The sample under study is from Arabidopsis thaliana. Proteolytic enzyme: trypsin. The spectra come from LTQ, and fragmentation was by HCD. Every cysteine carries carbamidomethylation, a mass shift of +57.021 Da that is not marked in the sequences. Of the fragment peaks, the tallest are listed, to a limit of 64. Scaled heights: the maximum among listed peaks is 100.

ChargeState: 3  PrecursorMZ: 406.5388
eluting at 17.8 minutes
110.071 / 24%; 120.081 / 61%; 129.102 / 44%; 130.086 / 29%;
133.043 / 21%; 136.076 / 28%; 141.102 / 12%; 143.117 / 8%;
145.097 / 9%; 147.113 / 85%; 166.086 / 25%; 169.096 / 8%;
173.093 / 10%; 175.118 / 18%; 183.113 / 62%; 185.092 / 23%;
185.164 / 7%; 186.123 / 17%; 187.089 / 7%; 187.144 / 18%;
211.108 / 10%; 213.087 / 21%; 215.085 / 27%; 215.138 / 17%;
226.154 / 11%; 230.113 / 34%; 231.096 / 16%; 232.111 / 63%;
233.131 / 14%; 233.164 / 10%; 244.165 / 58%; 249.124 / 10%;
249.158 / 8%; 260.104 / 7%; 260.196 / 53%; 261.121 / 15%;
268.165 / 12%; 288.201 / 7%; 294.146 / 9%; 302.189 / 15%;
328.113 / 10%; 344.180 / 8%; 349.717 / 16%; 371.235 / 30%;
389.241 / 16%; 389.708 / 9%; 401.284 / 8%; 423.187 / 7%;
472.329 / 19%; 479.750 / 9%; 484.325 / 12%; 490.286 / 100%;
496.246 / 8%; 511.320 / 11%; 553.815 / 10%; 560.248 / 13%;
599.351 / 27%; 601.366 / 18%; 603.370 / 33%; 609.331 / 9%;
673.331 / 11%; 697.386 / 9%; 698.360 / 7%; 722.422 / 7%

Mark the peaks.
immonium H at 110.071 | y1-H2O at 129.102 | y1-NH3 at 130.086 | a1 at 133.043 | y1 at 147.113 | a2 at 232.111 | b2 at 260.104 | y2 at 294.146 | y3 at 423.187 | y8++ at 479.750 | y4-CH4SO at 496.246 | y4 at 560.248 | y5-CH4SO at 609.331 | y5 at 673.331

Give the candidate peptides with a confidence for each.
CVATLLHEM(ox)K [confident]

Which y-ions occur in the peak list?
y1, y2, y3, y4, y5 and y8.

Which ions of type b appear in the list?
b2.

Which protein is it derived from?
3-ketoacyl-CoA thiolase 1, peroxisomal (KAT1, Q8LF48), residues 394 to 403; number of other genes with the same peptide: 5.